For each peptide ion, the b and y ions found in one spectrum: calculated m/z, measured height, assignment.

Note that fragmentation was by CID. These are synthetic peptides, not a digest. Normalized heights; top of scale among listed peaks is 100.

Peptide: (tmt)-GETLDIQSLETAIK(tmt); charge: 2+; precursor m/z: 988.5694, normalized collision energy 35
376.276 (23) y1, 416.234 (10) b2, 489.360 (17) y2, 517.282 (11) b3, 560.397 (10) y3, 630.366 (11) b4, 661.445 (21) y4, 673.890 (2) y10^2, 745.393 (100) b5, 790.487 (14) y5,
858.477 (23) b6, 903.571 (9) y6, 990.603 (3) y7, 1073.568 (9) b8, 1118.662 (16) y8, 1186.652 (7) b9, 1231.746 (44) y9, 1315.694 (16) b10, 1346.773 (12) y10, 1416.742 (6) b11,
1459.857 (4) y11, 1487.779 (7) b12, 1560.905 (5) y12, 1600.863 (12) b13

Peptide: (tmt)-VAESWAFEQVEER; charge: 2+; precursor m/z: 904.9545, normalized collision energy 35
304.162 (18) y2, 329.239 (20) b1, 400.276 (12) b2, 433.204 (3) y3, 529.318 (34) b3, 532.273 (4) y4, 616.350 (19) b4, 640.799 (1) y10^2, 660.331 (19) y5, 705.320 (1) y11^2,
740.839 (3) y12^2, 789.374 (9) y6, 802.430 (14) b5, 873.467 (100) b6, 936.442 (14) y7, 1007.479 (19) y8, 1020.535 (14) b7, 1149.578 (17) b8, 1193.559 (9) y9, 1277.636 (4) b9,
1280.591 (24) y10, 1376.705 (5) b10, 1409.633 (4) y11, 1480.670 (11) y12, 1505.747 (7) b11, 1634.790 (4) b12

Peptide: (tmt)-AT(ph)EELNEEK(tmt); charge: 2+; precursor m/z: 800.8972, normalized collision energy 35
301.207 (8) b1, 374.706 (1) y4^2, 376.276 (22) y1, 482.221 (13) b2, 505.318 (22) y2, 611.264 (11) b3, 634.361 (11) y3, 740.307 (27) b4, 748.404 (27) y4, 853.391 (15) b5,
861.488 (36) y5, 967.434 (7) b6, 990.531 (35) y6, 1096.476 (11) b7, 1119.573 (100) y7, 1225.519 (11) b8, 1300.587 (2) y8

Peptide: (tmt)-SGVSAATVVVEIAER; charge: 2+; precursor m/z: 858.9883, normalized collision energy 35
304.162 (3) y2, 317.202 (15) b1, 374.224 (29) b2, 375.199 (13) y3, 457.769 (9) y8^2, 473.292 (48) b3, 488.283 (43) y4, 508.293 (2) y9^2, 543.811 (12) y10^2, 560.324 (37) b4,
579.330 (7) y11^2, 617.325 (21) y5, 622.846 (7) y12^2, 631.361 (47) b5, 672.380 (38) y13^2, 700.891 (7) y14^2, 702.398 (64) b6, 716.394 (31) y6, 803.446 (62) b7, 815.462 (64) y7,
902.514 (61) b8, 914.531 (34) y8, 1001.583 (63) b9, 1015.578 (48) y9, 1086.615 (62) y10, 1100.651 (36) b10, 1157.652 (42) y11, 1229.694 (49) b11, 1244.684 (100) y12, 1342.778 (13) b12,
1343.753 (18) y13, 1400.774 (36) y14, 1413.815 (11) b13, 1542.858 (26) b14

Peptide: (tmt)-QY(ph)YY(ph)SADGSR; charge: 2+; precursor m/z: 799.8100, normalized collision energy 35
262.151 (3) y2, 319.172 (70) y3, 358.229 (15) b1, 418.153 (3) y7^2, 434.199 (10) y4, 499.684 (1) y8^2, 505.237 (6) y5, 592.269 (11) y6, 601.258 (16) b2, 621.199 (1) y9^2,
764.322 (25) b3, 835.298 (6) y7, 998.362 (12) y8, 1007.351 (12) b4, 1094.383 (6) b5, 1165.421 (10) b6, 1241.391 (12) y9, 1280.448 (100) b7, 1337.469 (5) b8, 1424.501 (4) b9

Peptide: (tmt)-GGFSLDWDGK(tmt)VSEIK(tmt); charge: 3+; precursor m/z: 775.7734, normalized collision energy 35
287.192 (1) b1, 376.276 (9) y1, 489.360 (9) y2, 491.282 (3) b3, 578.314 (4) b4, 581.384 (2) y6^2, 609.895 (100) y7^2, 618.402 (3) y3, 667.408 (4) y8^2, 691.398 (3) b5,
705.434 (13) y4, 760.448 (49) y9^2, 761.409 (15) b10^2, 804.503 (8) y5, 806.425 (43) b6, 810.943 (6) b11^2, 817.961 (4) y10^2, 854.459 (3) b12^2, 874.503 (3) y11^2, 918.019 (4) y12^2,
918.980 (18) b13^2, 975.522 (7) b14^2, 991.554 (1) y13^2, 992.504 (3) b7, 1020.064 (3) y14^2, 1107.531 (35) b8, 1218.782 (2) y7

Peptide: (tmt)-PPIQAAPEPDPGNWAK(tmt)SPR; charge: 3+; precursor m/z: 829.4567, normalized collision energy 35
621.351 (100) y9^2, 665.418 (1) b4, 716.462 (1) y4, 727.391 (5) y11^2, 736.456 (2) b5, 787.499 (3) y5, 807.493 (21) b6, 840.439 (2) y13^2, 875.957 (1) y14^2, 911.476 (1) y15^2,
1033.588 (5) b8, 1080.574 (1) y18^2, 1156.626 (1) b18^2, 1241.695 (1) y9, 1245.668 (26) b10

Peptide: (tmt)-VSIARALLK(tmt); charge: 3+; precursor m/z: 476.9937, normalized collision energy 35
188.642 (3) y1^2, 301.726 (12) y3^2, 329.239 (18) b1, 376.276 (100) y1, 378.750 (82) b5^2, 414.269 (15) b6^2, 415.295 (6) y5^2, 416.271 (15) b2, 450.813 (6) y6^2, 470.811 (24) b7^2,
489.360 (88) y2, 507.355 (6) y7^2, 527.353 (36) b8^2, 529.355 (36) b3, 550.871 (88) y8^2, 600.392 (94) b4, 602.444 (42) y3, 673.481 (64) y4